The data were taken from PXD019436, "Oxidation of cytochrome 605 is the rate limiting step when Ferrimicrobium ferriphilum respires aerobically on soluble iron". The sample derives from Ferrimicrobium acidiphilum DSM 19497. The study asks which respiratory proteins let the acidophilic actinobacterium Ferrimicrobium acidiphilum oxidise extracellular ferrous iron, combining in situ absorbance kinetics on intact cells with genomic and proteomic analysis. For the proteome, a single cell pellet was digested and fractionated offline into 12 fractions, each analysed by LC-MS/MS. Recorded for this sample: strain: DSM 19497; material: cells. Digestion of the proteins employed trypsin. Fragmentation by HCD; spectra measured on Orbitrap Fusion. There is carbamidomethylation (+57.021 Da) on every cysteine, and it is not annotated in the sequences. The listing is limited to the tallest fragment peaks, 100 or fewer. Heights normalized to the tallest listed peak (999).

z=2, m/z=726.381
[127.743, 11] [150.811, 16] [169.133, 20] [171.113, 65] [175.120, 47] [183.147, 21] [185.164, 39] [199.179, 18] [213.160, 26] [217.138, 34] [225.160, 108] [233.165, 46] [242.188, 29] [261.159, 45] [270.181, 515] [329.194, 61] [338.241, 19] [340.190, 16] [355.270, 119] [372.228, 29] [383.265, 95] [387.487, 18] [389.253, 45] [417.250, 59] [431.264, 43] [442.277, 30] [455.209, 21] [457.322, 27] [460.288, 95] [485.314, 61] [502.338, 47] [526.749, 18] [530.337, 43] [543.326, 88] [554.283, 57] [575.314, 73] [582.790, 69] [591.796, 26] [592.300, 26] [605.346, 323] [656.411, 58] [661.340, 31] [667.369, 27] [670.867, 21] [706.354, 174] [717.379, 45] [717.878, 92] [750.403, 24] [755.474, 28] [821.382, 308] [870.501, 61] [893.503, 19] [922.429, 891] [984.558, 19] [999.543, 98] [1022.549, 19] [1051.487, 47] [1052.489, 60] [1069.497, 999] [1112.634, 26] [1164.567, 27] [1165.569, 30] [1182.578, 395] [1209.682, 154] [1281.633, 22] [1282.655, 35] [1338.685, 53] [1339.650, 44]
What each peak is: 1069.497 is y9 | 922.429 is y8 | 270.181 is b3 | 1182.578 is y10 | 821.382 is y7 | 706.354 is y6 | 355.270 is a4 | 383.265 is b4 | 460.288 is y4 | 575.314 is y5 | 582.790 is y10-H2O 2+ | 171.113 is b2 | 1052.489 is y9-H2O iso1 | 417.250 is GVLF internal | 502.338 is a5 | 1051.487 is y9-H2O | 175.120 is y1 | 233.165 is LF-CO internal | 717.379 is precursor-H2O 2+ | 261.159 is LF internal | 530.337 is b5 | 185.164 is VL-CO internal | 1165.569 is b11 iso1 | 442.277 is y4-H2O | 242.188 is a3 | 1164.567 is b11 | 592.300 is y10 2+ iso1 | 213.160 is VL internal | 591.796 is y10 2+
Best hit: LGVLFTDMDTALR
Estimated confidence: 98%
Competing matches: none close
Molecular formula: C64H106N16O20S
Calculated mass: 1450.7490 Da
Protein match: FeS cluster assembly protein SufB (sufB, A0A0D8FY05)
Taxon: Ferrimicrobium acidiphilum
Observed mass: 1450.747 Da